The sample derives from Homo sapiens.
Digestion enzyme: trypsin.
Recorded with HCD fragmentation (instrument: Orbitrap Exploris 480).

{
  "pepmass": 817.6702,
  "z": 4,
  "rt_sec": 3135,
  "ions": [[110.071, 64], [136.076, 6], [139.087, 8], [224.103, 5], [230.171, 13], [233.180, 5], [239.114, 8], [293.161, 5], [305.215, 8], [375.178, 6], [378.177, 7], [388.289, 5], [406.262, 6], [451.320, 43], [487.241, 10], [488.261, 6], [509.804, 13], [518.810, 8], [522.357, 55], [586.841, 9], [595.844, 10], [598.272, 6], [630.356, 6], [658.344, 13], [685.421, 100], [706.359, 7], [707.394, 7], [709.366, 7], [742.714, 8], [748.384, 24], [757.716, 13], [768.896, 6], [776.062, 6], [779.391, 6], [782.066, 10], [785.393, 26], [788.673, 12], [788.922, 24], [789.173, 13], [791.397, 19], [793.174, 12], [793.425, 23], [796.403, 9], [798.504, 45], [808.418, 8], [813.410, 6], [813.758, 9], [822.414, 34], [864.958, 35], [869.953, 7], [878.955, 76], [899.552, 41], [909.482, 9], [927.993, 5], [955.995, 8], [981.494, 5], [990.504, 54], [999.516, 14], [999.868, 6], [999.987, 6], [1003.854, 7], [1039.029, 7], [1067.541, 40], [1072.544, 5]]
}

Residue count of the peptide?
25 residues.

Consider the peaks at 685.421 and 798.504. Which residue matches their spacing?
Gap of 113.083 observed, consistent with residue mass 113.084 for leucine or isoleucine (L/I).

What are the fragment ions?
Imm-H = 110.07; Imm-Y = 136.08; int(HT) = 239.11; cleaved tag = 305.22; b1 = 406.26; y1 = 451.32; y6-18^2 = 509.80; y6^2 = 518.81; y2 = 522.36; y8-18^2 = 586.84; y8^2 = 595.84; y9-98^2 = 630.36; b9^2 = 658.34; y3 = 685.42; y11-98^2 = 707.39; b4 = 709.37; p-98^4 = 793.17; p-98^4 iso1 = 793.43; b5 = 796.40; y4 = 798.50; p-17^4 = 813.41; b13^2 = 822.41; b14-18^2 = 869.95; b14^2 = 878.96; y5 = 899.55; b6 = 909.48; b16^2 = 956.00; b17-98^2 = 990.50; b18-98^2 = 1039.03; b19-98^2 = 1067.54; b7 = 1072.54

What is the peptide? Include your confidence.
[+304.2071]-TSSESIYSRPGSSIPGS[+79.9663]PGHTIYAK[+304.2071]
ID confidence: 99%
Also possible: none

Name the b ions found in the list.
b1, b4, b5, b6, b7, b9, b13, b14 and b16.

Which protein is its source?
Actin-binding LIM protein 1 (ABLIM1, O14639), residues 351 to 375.

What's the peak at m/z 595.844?
m/z 595.844 represents y8^2, namely the last 8 residues (PGHTIYAK), charge 2+.